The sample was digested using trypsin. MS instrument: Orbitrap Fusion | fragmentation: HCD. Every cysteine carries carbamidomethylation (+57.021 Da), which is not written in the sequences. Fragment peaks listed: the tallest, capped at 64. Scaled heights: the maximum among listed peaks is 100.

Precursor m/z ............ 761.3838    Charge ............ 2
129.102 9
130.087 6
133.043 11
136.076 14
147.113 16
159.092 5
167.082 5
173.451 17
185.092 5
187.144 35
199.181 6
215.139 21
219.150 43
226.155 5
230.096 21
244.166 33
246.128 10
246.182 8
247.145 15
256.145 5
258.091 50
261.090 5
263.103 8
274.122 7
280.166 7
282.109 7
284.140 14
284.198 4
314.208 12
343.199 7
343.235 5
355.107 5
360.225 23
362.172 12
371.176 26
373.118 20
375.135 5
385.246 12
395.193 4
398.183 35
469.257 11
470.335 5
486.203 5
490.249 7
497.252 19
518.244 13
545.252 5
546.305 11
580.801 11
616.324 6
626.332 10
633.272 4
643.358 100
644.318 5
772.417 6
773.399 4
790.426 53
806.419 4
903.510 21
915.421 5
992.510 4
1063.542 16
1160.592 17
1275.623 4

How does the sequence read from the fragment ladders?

The neutral mass is 1520.753 Da for the 2+ precursor at m/z 761.3838.

y ions: C-terminus first, starting mass water plus a proton (19.018):
y1 147.113: +128.095 = K
y2 246.182: +99.069 = V
y3 360.225: +114.043 = N
y4 546.305: +186.080 = W
y5 643.358: +97.053 = P
y6 790.426: +147.068 = F
y7 903.510: +113.084 = L/I
y8 1063.542: +160.032 = C(+57.02)
y9 1160.592: +97.050 = P
y10 1275.623: +115.031 = D
The last y ion falls 246.14 short of MH+, which corresponds to a gap (could be F + V, in either order)

b ions read from the N-terminal end; the starting point is a proton (1.007):
b2 247.145: +246.138 = a gap (could be F + V, in either order)
b3 362.172: +115.027 = D

These singly charged ions give only part of the sequence: [gap 246.138]DPCLFPWNVK. I and L are not distinguished.

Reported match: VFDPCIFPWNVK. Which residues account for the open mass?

The gap of 246.138 is VF, calculated 246.137.
The peptide's calculated mass is 1520.749 Da.

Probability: 99%
Assignments: y1 = 147.113; y2 = 246.182; y3 = 360.225; y4 = 546.305; y5 = 643.358; y6 = 790.426; y7 = 903.510; y8 = 1063.542; y9 = 1160.592; y9²⁺ = 580.801; y10 = 1275.623; b2 = 247.145; b3 = 362.172; y1-H2O = 129.102; y1-NH3 = 130.087; y3-NH3 = 343.199; y5-NH3 = 626.332; y6-NH3 = 773.399; a2 = 219.150; PC-CO internal = 230.096; CI-CO internal = 246.128; PW-CO internal = 256.145; PC internal = 258.091; FD internal = 263.103; CI internal = 274.122; PW internal = 284.140; PCI internal = 371.176; DPC internal = 373.118; PWN internal = 398.183; DPCI internal = 486.203; PWNV internal = 497.252; PCIF internal = 518.244; FPWN internal = 545.252; imm(C(cam)) = 133.043; imm(W) = 159.092